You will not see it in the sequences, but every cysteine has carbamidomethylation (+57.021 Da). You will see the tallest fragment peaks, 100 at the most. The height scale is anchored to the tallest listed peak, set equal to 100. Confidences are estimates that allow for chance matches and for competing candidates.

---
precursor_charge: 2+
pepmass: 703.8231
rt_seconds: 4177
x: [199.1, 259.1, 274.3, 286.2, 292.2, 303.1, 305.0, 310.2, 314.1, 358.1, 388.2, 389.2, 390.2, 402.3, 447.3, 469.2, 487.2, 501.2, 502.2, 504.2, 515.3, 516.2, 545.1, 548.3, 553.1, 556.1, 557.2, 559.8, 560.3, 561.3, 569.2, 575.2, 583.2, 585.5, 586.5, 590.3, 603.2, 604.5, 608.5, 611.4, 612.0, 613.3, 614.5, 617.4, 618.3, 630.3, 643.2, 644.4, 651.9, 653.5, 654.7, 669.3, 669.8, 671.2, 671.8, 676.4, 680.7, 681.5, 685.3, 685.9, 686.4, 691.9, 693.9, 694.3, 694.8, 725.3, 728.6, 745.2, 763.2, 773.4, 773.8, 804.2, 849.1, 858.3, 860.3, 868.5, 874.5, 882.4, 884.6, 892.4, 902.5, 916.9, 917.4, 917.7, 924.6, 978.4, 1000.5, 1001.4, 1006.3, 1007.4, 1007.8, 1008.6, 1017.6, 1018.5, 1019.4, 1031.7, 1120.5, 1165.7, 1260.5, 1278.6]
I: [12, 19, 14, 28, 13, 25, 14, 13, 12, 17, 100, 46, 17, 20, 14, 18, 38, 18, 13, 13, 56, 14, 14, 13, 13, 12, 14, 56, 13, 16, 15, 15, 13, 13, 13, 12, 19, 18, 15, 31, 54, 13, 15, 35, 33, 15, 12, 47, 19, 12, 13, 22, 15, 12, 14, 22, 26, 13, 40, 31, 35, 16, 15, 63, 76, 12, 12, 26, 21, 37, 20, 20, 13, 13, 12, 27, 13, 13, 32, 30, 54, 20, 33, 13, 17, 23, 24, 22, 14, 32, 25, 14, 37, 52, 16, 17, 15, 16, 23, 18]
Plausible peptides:
1. [+42.0106]-MDSEEEELVRK, 0.99
Modifications: acetylation on the N-terminus | Monoisotopic mass: 1405.6395 Da | Bond coverage: 9 of 10 | Measured neutral mass: 1405.632 Da | Order not shown by the fragments: S3-E4
Peak annotations: 303.1: y2 | 402.3: y3 | 515.3: y4 | 644.4: y5 | 773.4: y6 | 902.5: y7 | 559.8: y9(2+) | 617.4: y10(2+) | 763.2: b6 | 892.4: b7 | 1260.5: b10 | 358.1: b3-H2O | 745.2: b6-H2O | 694.8: precursor-H2O(2+) | 516.2: y4+i

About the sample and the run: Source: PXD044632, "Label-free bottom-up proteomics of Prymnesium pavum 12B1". Species of origin: Prymnesium parvum. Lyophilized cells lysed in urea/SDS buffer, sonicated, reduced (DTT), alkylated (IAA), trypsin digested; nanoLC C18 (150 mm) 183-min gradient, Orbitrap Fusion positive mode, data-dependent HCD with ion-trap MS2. Conditions of this sample: strain: 12B1; material: lyophilized cell pellet; extract: tryptic peptides (urea/SDS lysate). The sample was digested using trypsin. Spectra were acquired by CID fragmentation; the instrument was Orbitrap Fusion. Fragment m/z values are accurate only to about 0.5.